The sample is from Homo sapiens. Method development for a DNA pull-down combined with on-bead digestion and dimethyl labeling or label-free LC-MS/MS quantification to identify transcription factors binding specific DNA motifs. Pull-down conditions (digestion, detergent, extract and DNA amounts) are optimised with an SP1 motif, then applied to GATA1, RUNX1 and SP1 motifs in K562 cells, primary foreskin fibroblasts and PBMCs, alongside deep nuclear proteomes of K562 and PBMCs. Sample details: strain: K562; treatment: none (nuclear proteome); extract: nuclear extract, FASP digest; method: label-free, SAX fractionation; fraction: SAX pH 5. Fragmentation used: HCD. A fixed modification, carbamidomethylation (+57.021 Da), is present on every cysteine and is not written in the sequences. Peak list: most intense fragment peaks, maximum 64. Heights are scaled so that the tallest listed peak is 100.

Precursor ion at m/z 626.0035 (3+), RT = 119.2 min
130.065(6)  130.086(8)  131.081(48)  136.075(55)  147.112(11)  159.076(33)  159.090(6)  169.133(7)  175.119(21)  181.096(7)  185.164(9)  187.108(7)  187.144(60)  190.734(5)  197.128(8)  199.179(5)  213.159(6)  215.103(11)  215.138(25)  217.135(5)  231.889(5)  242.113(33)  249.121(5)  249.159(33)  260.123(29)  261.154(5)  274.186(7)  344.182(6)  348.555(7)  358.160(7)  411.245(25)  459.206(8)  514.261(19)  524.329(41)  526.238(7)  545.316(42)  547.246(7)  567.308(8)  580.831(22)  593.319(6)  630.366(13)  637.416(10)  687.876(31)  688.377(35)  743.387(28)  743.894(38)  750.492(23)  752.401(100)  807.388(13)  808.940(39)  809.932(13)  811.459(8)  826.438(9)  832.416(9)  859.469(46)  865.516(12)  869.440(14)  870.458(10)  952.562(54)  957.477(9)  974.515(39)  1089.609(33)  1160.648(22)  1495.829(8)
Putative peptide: SATLEDVAHSDLILHVR
Confidence: 0.99
Modifications: none; Molecular formula: C81H134N24O27; Calculated mass: 1874.9850 Da; Explained intensity: 72%; Taxon: Homo sapiens; Residues whose order the peaks leave open: S1-A2
Assignments:
130.065(6) [?]  130.086(8) [?]  131.081(48) [a2]  136.075(55) [?]  147.112(11) [?]  159.076(33) [b2]  159.090(6) [?]  169.133(7) [?]  175.119(21) [y1]  181.096(7) [?]  185.164(9) [?]  187.108(7) [DV-CO internal]  187.144(60) [TL-CO internal]  190.734(5) [?]  197.128(8) [TL-H2O internal]  199.179(5) [?]  213.159(6) [?]  215.103(11) [DV internal]  215.138(25) [TL internal]  217.135(5) [?]  231.889(5) [?]  242.113(33) [b3-H2O]  249.121(5) [?]  249.159(33) [?]  260.123(29) [b3]  261.154(5) [?]  274.186(7) [y2]  344.182(6) [TLE internal]  348.555(7) [?]  358.160(7) [LED internal]  411.245(25) [y3]  459.206(8) [TLED internal]  514.261(19) [?]  524.329(41) [y4]  526.238(7) [?]  545.316(42) [y9 2+]  547.246(7) [?]  567.308(8) [?]  580.831(22) [y10 2+]  593.319(6) [?]  630.366(13) [y11 2+]  637.416(10) [y5]  687.876(31) [y12 2+]  688.377(35) [y12 2+ iso1]  743.387(28) [y13-H2O 2+]  743.894(38) [y13-NH3 2+]  750.492(23) [y6]  752.401(100) [y13 2+]  807.388(13) [?]  808.940(39) [y14 2+]  809.932(13) [?]  811.459(8) [?]  826.438(9) [?]  832.416(9) [?]  859.469(46) [y15 2+]  865.516(12) [y7]  869.440(14) [?]  870.458(10) [?]  952.562(54) [y8]  957.477(9) [?]  974.515(39) [?]  1089.609(33) [y9]  1160.648(22) [y10]  1495.829(8) [?]